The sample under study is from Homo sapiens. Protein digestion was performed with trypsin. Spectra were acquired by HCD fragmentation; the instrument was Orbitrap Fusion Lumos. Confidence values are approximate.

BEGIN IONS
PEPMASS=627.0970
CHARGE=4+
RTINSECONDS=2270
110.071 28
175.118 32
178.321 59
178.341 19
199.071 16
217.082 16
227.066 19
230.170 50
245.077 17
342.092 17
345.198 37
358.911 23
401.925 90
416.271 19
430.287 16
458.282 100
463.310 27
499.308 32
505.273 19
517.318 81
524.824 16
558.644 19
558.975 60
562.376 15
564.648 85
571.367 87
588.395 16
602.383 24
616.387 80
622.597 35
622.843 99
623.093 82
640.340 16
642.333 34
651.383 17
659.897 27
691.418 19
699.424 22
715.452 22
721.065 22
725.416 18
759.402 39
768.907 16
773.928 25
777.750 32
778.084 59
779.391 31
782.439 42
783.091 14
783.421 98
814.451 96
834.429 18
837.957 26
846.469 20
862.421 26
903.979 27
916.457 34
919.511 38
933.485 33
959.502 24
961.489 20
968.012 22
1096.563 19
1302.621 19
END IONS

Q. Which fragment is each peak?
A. y1 +R 175.118 | y5³⁺ 358.911 | y6²⁺ +E 602.383 | y6³⁺ 401.925 | y7²⁺ +D 659.897 | y8²⁺ +M 725.416 | y9²⁺ +N 782.439 | y10²⁺ +Q 846.469 | y10³⁺ 564.648 | y11²⁺ +D 903.979 | y12²⁺ +Q 968.012 | y14³⁺ +LI 721.065 | b1 +[TMT6plex]-D 345.198 | b2 +L 458.282 | b3 +I 571.367 | b4 +Q 699.424 | b5 +D 814.451 | b9 1302.621 | y7-NH3²⁺ 651.383 | y9-NH3²⁺ 773.928 | y10-NH3²⁺ 837.957 | y12-NH3²⁺ 959.502 | a2 430.287 | precursor-H2O⁴⁺ 622.597 | precursor-NH3⁴⁺ 622.843 | internal-DE-CO 217.082 | internal-DE-H2O 227.066 | internal-DE 245.077 | whole tag 230.170 | precursor-NH3⁴⁺ iso1 623.093

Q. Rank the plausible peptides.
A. [TMT6plex]-DLIQDQNMDEK[TMT6plex]GK[TMT6plex]QR, probability 0.99
Looks chimeric with: [TMT6plex]-SVTVVEDDEDEDGDDLLHHHHVSGSR, charge 5, m/z 626.49; its peaks: b2 416.271 | y5 505.273 | b3 517.318 | b4 616.387 | y6 642.333 | b5 715.452 | y7 779.391 | y8 916.457